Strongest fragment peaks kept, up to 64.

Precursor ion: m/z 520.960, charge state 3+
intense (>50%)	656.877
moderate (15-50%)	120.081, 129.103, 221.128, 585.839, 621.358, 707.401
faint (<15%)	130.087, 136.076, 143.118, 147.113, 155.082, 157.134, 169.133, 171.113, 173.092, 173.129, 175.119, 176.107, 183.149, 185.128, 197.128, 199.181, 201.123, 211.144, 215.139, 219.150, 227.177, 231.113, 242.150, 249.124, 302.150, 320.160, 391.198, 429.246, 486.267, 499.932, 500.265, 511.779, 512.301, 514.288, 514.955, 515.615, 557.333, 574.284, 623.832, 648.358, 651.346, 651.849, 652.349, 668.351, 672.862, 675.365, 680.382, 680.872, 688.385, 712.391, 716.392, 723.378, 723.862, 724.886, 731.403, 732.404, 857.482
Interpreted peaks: y1 +R 175.119, y10^2 557.333, y11^2 +G 585.839, y12^2 +A 621.358, y13^2 +A 656.877, y14^2 +T 707.401, b2 +FT 249.124, b3 +A 320.160, b4 +A 391.198, y13-17^2 648.358, b2-18 231.113, b3-18 302.150, a2 221.128, parent-18^3 514.955, TA-18 internal 155.082, LA-28 internal 157.134, TA internal 173.092, SL-28 internal 173.129, LA internal 185.128, SL internal 201.123, QL internal 242.150, imm(F) 120.081
Leading candidate: FTAAGAQQLAASLRR (highly likely)
Modifications: none; Chemical formula: C67H113N23O20; Theoretical neutral mass: 1559.8532 Da; Backbone bonds with an ion: 6 of 14

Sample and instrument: Conditions of this sample: run type: standard. Fragmentation = HCD. Source: synthetic peptides.